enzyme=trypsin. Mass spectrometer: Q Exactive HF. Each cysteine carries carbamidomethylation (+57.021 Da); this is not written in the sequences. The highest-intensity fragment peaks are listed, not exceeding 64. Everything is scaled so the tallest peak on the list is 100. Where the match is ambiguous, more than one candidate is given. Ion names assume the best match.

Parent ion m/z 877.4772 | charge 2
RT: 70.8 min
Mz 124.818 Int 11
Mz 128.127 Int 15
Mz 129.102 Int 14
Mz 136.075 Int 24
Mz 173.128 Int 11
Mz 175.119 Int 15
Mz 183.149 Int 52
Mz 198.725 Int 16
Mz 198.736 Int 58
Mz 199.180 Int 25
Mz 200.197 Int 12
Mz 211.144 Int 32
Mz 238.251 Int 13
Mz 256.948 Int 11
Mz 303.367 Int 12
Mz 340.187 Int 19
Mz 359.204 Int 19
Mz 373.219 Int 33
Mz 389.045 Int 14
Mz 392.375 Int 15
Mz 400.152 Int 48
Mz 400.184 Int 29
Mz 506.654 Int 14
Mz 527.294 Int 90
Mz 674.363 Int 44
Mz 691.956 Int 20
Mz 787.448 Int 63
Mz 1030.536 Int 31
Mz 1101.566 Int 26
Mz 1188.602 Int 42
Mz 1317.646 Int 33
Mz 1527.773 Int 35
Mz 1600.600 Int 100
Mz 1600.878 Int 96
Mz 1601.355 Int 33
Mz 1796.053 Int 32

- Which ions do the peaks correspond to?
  {"y1": 175.119, "a2": 199.180, "internal-PLE": 340.187, "y3": 359.204, "y5": 527.294, "y6": 674.363, "y7": 787.448, "y9": 1030.536, "y10": 1101.566, "y11": 1188.602, "y12": 1317.646, "y14": 1527.773}

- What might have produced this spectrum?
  {"ILPLESAQDLFPAPSR": "firm, 99%"}

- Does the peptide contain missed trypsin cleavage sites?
  Zero missed sites.

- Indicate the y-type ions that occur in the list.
  y1, y3, y5, y6, y7, y9, y10, y11, y12 and y14.

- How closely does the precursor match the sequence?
  Computed m/z 877.4778, giving -0.7 ppm error.

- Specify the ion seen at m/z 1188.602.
  m/z 1188.602 corresponds to y11, i.e. the last 11 residues (SAQDLFPAPSR), charge 1+.